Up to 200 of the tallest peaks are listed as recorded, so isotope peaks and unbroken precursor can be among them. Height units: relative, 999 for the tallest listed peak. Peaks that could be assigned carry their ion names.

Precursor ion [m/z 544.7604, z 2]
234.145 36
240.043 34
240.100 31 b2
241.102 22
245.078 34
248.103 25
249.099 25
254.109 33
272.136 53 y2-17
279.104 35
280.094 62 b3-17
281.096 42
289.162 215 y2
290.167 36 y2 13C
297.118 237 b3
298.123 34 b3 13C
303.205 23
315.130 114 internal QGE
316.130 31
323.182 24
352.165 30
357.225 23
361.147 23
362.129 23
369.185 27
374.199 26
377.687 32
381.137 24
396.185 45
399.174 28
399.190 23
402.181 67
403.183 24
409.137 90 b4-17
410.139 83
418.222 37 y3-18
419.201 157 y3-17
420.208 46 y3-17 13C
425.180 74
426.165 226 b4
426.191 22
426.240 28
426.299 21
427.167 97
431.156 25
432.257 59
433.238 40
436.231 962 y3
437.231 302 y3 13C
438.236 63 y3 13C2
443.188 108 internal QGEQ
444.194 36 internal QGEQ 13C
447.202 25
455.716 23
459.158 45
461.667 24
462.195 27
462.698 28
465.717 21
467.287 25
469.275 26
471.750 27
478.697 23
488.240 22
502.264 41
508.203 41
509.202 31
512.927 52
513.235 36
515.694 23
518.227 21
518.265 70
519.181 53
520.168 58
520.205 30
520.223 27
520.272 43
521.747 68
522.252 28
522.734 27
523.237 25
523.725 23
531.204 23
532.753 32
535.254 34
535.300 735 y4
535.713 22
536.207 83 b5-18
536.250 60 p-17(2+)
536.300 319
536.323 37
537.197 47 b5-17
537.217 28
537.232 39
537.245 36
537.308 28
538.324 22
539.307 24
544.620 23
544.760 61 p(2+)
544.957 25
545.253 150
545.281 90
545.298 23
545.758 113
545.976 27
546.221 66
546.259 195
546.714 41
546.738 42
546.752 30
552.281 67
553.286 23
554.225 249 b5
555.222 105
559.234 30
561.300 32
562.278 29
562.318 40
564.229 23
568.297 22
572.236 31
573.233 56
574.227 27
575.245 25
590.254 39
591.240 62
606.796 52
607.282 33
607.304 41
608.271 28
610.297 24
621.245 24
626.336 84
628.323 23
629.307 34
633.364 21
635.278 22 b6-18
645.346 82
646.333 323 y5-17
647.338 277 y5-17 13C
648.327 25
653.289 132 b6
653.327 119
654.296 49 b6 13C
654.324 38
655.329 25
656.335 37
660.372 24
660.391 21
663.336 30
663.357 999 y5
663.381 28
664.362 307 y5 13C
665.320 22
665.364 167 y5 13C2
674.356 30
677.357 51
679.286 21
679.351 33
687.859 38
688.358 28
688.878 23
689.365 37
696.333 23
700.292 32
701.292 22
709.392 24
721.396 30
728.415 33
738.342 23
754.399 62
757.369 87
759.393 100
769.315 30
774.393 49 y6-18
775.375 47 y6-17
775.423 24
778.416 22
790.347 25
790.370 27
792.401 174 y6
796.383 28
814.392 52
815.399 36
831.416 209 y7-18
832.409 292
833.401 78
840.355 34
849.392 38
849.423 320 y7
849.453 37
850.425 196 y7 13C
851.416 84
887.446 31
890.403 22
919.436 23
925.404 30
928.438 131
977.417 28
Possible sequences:
* [Glu->pyro-Glu]-EQGEQVFNR - 75%

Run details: The sample is from Adineta vaga. Digestion enzyme: trypsin. Tandem mass spectra were obtained on timsTOF Pro.